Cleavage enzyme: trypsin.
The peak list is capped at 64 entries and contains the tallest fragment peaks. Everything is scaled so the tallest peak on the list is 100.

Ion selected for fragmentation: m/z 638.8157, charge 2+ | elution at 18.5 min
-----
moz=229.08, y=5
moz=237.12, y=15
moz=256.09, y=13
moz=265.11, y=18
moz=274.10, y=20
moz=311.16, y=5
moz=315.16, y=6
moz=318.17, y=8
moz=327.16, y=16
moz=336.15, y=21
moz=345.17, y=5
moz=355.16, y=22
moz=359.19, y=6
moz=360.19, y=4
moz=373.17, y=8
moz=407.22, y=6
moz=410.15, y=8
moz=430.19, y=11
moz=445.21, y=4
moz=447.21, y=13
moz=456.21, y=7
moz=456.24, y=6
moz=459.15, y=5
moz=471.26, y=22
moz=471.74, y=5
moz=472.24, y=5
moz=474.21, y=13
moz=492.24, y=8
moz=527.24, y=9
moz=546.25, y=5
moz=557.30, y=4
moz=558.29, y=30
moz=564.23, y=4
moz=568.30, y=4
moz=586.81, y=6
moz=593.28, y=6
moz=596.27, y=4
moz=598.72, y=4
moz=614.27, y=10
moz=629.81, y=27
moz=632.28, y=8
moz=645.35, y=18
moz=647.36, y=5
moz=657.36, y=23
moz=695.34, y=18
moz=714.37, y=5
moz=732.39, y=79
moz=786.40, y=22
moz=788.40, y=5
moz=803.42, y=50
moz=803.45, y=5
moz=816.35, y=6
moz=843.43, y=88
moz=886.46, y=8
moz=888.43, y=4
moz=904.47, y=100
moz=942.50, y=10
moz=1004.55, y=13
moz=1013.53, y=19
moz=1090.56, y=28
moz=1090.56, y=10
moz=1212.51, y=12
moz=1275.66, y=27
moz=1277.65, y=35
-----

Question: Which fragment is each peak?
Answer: 904.47 (y9), 732.39 (y7), 803.42 (y8), 629.81 (precursor-H2O++), 355.16 (b4-H2O), 786.40 (y8-NH3), 274.10 (b3), 645.35 (y6), 256.09 (b3-H2O), 447.21 (y4), 474.21 (b5), 430.19 (y4-NH3), 1090.56 (y11), 614.27 (b7-H2O), 527.24 (b6-H2O), 632.28 (b7), 373.17 (b4), 886.46 (y9-H2O), 318.17 (y3), 456.21 (b5-H2O), 359.19 (int ASVT), 345.17 (a4), 714.37 (y7-H2O)

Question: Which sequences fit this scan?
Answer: DASVTASVVENGK - 99%
Likely also present: TYAVGEVSPQAR, 2+, precursor 639.32. Ions: 336.15 (b3), 471.26 (y4), 492.24 (b5), 558.29 (y5), 657.36 (y6), 843.43 (y8), 1013.53 (y10)